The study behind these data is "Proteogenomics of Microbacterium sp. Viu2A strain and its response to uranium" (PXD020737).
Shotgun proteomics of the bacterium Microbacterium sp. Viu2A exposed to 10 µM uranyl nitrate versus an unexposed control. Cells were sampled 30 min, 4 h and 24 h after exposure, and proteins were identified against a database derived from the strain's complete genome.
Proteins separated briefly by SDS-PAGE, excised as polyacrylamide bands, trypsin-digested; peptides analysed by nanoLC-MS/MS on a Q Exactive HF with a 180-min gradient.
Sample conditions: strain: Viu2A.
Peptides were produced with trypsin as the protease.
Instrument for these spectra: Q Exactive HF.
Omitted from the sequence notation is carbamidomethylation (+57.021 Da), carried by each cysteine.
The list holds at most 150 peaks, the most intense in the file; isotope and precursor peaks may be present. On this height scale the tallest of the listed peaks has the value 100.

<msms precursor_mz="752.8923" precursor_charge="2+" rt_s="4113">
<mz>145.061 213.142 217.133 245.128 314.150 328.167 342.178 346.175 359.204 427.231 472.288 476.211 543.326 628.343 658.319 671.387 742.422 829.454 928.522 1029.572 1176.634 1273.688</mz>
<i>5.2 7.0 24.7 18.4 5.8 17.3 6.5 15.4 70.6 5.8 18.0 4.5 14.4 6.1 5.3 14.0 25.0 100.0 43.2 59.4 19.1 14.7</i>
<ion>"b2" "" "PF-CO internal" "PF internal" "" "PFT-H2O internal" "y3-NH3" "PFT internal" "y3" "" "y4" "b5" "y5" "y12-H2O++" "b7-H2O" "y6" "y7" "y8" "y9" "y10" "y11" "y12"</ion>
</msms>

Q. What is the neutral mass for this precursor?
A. 1503.770 Da, the result of (m/z minus 1.00728) times 2.

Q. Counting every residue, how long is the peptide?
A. A total of 15 residues.

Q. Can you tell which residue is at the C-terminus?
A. Arginine, R.

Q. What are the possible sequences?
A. SGSPFTVSAQALPSR
How sure: firm

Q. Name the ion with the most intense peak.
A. That peak, m/z 829.454, is y8: the last 8 residues (SAQALPSR), charge 1+.

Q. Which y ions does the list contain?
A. y3, y4, y5, y6, y7, y8, y9, y10, y11 and y12.